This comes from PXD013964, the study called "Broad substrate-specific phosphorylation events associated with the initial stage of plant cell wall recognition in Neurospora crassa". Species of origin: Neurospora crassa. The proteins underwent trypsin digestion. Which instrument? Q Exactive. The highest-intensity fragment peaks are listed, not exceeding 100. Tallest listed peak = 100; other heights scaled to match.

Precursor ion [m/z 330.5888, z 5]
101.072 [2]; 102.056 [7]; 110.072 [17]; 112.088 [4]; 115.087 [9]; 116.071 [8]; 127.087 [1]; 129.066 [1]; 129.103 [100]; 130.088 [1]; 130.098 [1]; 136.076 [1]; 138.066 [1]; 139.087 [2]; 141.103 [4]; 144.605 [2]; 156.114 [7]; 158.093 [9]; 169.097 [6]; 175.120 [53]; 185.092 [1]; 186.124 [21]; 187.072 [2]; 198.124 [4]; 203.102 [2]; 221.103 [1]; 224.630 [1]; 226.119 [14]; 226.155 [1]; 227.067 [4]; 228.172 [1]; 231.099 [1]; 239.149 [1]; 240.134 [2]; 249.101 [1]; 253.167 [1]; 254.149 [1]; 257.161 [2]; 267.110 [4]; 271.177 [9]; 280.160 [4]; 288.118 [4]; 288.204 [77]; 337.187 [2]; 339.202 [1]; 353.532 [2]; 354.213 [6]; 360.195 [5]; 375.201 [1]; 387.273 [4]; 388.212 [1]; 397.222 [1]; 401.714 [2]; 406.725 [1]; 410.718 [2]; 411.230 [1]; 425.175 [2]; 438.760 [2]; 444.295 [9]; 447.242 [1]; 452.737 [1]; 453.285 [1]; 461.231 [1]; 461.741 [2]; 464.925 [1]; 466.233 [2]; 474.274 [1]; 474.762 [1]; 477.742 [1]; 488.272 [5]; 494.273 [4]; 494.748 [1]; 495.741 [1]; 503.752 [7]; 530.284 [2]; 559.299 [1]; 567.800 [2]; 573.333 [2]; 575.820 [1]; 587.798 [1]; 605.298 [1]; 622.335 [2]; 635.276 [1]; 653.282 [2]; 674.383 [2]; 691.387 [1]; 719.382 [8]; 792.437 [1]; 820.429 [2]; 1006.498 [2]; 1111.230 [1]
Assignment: AGKPQKVEHTEGVLR, probability 99%
Molecular formula: C71H121N23O22 | Theoretical neutral mass: 1647.9057 Da | Error: +1.2 ppm | Share of listed intensity explained: 61% | Cleavages seen: 10 of 14 | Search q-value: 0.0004 | Protein match: ATP citrate synthase (NCU06783, V5IN52) | Position in protein: 108-122 | Species: Neurospora crassa | Precursor neutral mass: 1647.908 Da | Order not shown by the fragments: A1-G2, Q5-E8
Interpreted peaks: 101.072 = a2; 102.056 = imm(E); 110.072 = imm(H); 112.088 = imm(R-NH3); 129.066 = b2; 144.605 = y2^2; 158.093 = y1-NH3; 169.097 = b4-NH3^2; 175.120 = y1; 186.124 = internal GK; 187.072 = internal EG; 198.124 = internal PQ-CO; 203.102 = internal TE-CO; 226.119 = internal PQ; 226.155 = internal KP; 228.172 = internal KV; 231.099 = internal TE; 239.149 = b3-H2O; 240.134 = b3-NH3; 257.161 = b3; 267.110 = internal EH; 271.177 = y2-NH3; 280.160 = b8^3; 288.118 = internal TEG; 288.204 = y2; 337.187 = b4-NH3; 354.213 = b4; 387.273 = y3; 397.222 = y7-H2O^2; 411.230 = b8-NH3^2; 425.175 = internal HTEG; 444.295 = y4; 453.285 = internal PQKV; 461.741 = y8-H2O^2; 464.925 = y12^3; 488.272 = b9^2; 494.273 = internal KVEH; 530.284 = b10-NH3^2; 573.333 = y5; 575.820 = y10-NH3^2; 674.383 = y6; 719.382 = internal PQKVEH